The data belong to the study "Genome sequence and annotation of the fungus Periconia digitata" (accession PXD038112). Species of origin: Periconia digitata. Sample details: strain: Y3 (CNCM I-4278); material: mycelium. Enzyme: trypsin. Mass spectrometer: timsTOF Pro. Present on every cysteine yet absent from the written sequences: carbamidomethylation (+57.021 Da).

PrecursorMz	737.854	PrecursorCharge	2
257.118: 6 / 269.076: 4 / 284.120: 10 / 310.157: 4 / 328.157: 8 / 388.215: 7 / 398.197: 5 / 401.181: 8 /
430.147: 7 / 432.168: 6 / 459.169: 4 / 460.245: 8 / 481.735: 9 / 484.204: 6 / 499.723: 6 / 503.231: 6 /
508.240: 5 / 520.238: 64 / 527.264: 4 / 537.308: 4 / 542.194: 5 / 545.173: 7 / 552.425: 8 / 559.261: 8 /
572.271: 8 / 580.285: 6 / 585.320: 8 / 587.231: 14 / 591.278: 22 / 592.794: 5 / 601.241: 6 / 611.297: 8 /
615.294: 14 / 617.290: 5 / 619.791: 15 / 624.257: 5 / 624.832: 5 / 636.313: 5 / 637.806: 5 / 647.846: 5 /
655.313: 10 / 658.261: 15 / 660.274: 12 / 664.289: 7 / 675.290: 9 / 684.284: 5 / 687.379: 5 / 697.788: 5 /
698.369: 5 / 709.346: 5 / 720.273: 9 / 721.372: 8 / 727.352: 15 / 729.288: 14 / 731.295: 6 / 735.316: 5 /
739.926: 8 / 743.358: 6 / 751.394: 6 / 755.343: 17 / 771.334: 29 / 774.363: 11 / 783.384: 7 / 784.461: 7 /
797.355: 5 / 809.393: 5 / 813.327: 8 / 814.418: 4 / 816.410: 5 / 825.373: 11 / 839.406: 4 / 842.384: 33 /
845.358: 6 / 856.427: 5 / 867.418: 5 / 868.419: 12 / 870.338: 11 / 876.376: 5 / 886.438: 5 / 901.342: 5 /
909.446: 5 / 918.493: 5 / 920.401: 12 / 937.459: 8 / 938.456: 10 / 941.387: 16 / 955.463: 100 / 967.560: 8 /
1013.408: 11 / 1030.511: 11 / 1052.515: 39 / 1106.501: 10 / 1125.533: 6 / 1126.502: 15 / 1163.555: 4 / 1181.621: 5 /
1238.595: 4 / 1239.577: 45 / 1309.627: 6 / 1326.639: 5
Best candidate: AILAGEGDDLPEGAF, 0.99
Modified residues: none | Molecular formula: C65H99N15O24 | Calculated monoisotopic mass: 1473.6987 Da | Explained intensity: 30% | Bond coverage: 7 of 14 | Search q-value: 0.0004 | From protein: ATP synthase subunit beta (PDIGIT_LOCUS4140, A0A9W4U8R2) | Protein positions: 479-493 | Neutral mass: 1473.693 Da
Explained peaks: {"PEG internal": 284.120, "y5": 520.238, "b6-H2O": 537.308, "b8-H2O": 709.346, "b8": 727.352, "b9": 842.384, "y8-H2O": 845.358, "y9": 920.401, "b10-H2O": 937.459, "b10": 955.463, "b11": 1052.515, "b12-H2O": 1163.555, "b13": 1238.595, "b14": 1309.627}